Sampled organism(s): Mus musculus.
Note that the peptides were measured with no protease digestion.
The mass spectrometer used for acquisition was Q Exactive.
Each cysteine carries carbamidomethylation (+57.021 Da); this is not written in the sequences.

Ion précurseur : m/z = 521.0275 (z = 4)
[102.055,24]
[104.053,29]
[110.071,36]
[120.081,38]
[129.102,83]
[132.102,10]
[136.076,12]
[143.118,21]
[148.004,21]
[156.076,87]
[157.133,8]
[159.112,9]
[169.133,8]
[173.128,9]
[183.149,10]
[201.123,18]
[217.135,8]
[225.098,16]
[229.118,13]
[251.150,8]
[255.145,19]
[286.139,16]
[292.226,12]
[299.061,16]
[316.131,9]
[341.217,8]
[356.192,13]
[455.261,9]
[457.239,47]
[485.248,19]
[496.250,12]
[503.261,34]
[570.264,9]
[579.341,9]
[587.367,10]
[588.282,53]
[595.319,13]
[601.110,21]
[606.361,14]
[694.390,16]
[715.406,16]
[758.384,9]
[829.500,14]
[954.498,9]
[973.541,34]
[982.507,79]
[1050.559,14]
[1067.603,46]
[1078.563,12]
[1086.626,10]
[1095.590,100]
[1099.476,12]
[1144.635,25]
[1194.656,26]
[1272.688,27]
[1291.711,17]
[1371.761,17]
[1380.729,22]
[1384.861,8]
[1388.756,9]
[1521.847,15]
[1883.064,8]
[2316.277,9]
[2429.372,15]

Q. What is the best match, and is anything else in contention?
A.
1. AKVIHDNFGIVEGLMTTVH, 0.95

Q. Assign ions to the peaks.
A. 1095.590 = b10, 156.076 = y1, 982.507 = b9, 588.282 = y5, 457.239 = y4, 1067.603 = a10, 120.081 = immonium F, 110.071 = immonium H, 104.053 = immonium M, 1194.656 = b11, 102.055 = immonium E, 1380.729 = b13, 255.145 = y2, 201.123 = TV internal, 286.139 = VEG internal, 356.192 = y3, 229.118 = VE internal, 1078.563 = b10-NH3, 758.384 = y7, 954.498 = b18-H2O++, 173.128 = TV-CO internal, 570.264 = y5-H2O, 251.150 = IH internal